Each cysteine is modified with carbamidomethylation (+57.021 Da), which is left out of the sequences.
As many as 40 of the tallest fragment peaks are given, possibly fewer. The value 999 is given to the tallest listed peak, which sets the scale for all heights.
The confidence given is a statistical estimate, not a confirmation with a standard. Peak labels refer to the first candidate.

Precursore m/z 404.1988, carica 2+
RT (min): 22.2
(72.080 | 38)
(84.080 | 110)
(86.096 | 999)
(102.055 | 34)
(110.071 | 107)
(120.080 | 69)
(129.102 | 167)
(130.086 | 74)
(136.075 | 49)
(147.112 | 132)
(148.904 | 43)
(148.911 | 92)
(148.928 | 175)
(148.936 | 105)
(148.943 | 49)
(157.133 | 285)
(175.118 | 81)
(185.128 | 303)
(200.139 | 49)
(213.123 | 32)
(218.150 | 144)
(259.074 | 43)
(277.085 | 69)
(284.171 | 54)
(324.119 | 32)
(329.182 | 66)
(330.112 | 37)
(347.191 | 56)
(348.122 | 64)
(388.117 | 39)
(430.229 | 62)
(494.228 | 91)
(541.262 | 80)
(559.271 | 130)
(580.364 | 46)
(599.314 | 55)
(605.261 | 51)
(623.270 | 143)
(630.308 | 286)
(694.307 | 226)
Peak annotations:
ion	m/z
y1	147.11
y2	218.15
y3	347.19
y4	494.23
y5	623.27
y6	694.31
b2	185.13
y1-H2O	129.10
y1-NH3	130.09
y2-H2O	200.14
y3-H2O	329.18
y4-CH4SO	430.23
y5-CH4SO	559.27
y5-H2O	605.26
y6-CH4SO	630.31
a2	157.13
int(EM[+15.9949]-H2O)	259.07
int(EM[+15.9949])	277.09
int(AEM[+15.9949]-H2O)	330.11
int(AEM[+15.9949])	348.12
imm(K-NH3)	84.08
imm(L/I)	86.10
imm(E)	102.06
Sequences that fit:
#1 LAEM[+15.9949]EAK - 0.99
Modified residues: oxidation on M4; Chemical formula: C33H58N8O13S; Calculated monoisotopic mass: 806.3844 Da; Intensity explained: 76%; Bond coverage: 6 of 6; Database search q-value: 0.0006

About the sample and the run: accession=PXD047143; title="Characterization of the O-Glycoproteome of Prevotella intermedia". The sample originates from Prevotella intermedia ATCC 25611 = DSM 20706. Experimental condition: strain: ATCC 25611. Protein cleavage by trypsin. Measurements were performed with Orbitrap Fusion Lumos as the instrument.